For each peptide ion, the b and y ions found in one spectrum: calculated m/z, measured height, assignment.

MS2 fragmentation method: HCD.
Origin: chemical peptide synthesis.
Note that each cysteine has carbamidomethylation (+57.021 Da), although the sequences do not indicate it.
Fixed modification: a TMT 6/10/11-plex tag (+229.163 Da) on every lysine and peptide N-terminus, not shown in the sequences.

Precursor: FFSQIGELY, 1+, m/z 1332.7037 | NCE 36
295.165	1	y2
377.239	75	b1
524.307	57	b2
611.339	66	b3
739.398	100	b4
852.482	21	b5
909.503	26	b6
1038.546	26	b7
1151.630	3	b8

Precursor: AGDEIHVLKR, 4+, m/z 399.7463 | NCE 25
175.119	46	y1
294.534	54	y5^3
301.207	2	b1
323.234	14	y3^2
332.229	26	y6^3
358.229	2	b2
372.768	54	y4^2
375.243	7	y7^3
426.724	12	b6^2
441.298	100	y5^2
473.256	36	b3
474.622	5	b9^3
497.840	10	y6^2
562.361	2	y7^2
602.298	63	b4
648.385	6	y9^2
715.382	21	b5

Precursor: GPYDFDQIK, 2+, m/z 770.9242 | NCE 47
287.192	75	b1
376.276	59	y1
384.244	10	b2
489.360	19	y2
547.308	18	b3
617.418	16	y3
662.335	100	b4
732.445	5	y4
809.403	6	b5
879.514	4	y5
924.430	40	b6
994.541	2	y6
1052.489	4	b7

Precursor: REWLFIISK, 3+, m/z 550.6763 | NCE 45
193.639	11	b1^2
258.161	39	b2^2
351.200	25	b3^2
376.276	38	y1
386.271	13	b1
407.742	24	b4^2
463.308	100	y2
481.276	28	b5^2
515.314	11	b2
537.819	5	b6^2
576.392	55	y3
689.476	15	y4
701.393	19	b3
814.477	27	b4
836.544	5	y5
961.546	24	b5
1074.630	4	b6

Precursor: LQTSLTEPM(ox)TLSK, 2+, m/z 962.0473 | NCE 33
343.254	100	b1
376.276	64	y1
461.267	4	y6^2
463.308	72	y2
471.313	78	b2
572.361	40	b3
576.392	36	y3
659.393	42	b4
677.440	19	y4
772.477	41	b5
824.475	1	y5
873.524	36	b6
921.528	75	y6
1002.567	78	b7
1050.570	5	y7
1099.620	3	b8
1151.618	8	y8
1246.655	2	b9
1264.702	3	y9
1347.703	1	b10
1351.734	3	y10
1452.782	3	y11
1460.787	1	b11
1580.840	2	y12

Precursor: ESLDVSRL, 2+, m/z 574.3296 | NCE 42
132.102	8	y1
288.203	3	y2
359.213	13	b1
375.235	4	y3
446.245	14	b2
474.303	40	y4
508.782	10	b7^2
559.329	13	b3
589.330	3	y5
674.356	100	b4
773.424	15	b5
789.446	9	y7
860.456	8	b6

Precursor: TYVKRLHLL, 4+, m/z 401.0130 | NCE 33
132.102	7	y1
245.186	3	y2
331.218	2	b1
369.574	15	b5^3
407.269	7	b6^3
452.955	100	b7^3
475.807	2	b4^2
490.650	10	b8^3
494.281	4	b2
504.848	1	y6^2
553.858	2	b5^2
610.400	8	b6^2
678.929	4	b7^2